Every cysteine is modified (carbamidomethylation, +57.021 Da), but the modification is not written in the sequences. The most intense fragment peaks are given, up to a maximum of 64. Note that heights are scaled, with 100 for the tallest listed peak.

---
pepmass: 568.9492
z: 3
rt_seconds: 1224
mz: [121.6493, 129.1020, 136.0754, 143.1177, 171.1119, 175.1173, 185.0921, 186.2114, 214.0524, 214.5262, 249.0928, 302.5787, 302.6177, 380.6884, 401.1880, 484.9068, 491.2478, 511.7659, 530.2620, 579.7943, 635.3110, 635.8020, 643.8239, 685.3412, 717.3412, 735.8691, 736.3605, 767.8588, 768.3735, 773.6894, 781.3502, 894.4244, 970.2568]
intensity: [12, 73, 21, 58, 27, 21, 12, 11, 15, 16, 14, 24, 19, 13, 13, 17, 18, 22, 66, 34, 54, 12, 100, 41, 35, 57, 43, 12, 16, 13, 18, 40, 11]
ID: GLTM[+15.9949]QVAVERDEQGR (prob. 99%)
Modified residues: oxidation on M4
Elemental formula: C68H117N23O26S
Precursor mass error: -0.2 ppm
Explained intensity: 55%
Backbone bonds with an ion: 7 of 14
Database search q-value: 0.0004
Source protein: Fatty acid synthase subunit beta (ASPBRDRAFT_194025, A0A1L9UV02)
Protein's organism: Aspergillus brasiliensis
Measured neutral mass: 1703.826 Da
Fragment annotation:
a2	143.1177
b2	171.1119
y1	175.1173
y6++	380.6884
b4-H2O	401.1880
y9++	530.2620
y10++	579.7943
y11-NH3++	635.3110
y11++	643.8239
y12-CH4SO++	685.3412
y12++	717.3412
y13-CH4SO++	735.8691
y13++	767.8588

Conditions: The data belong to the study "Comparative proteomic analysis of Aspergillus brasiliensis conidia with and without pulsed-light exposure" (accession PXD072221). The sample material stems from Aspergillus brasiliensis CBS 101740. The sample: strain: CBS 101740; material: conidia; treatment: untreated control; dose: 0 J/cm2. Digestion enzyme: trypsin. Mass spectrometer used: Q Exactive HF.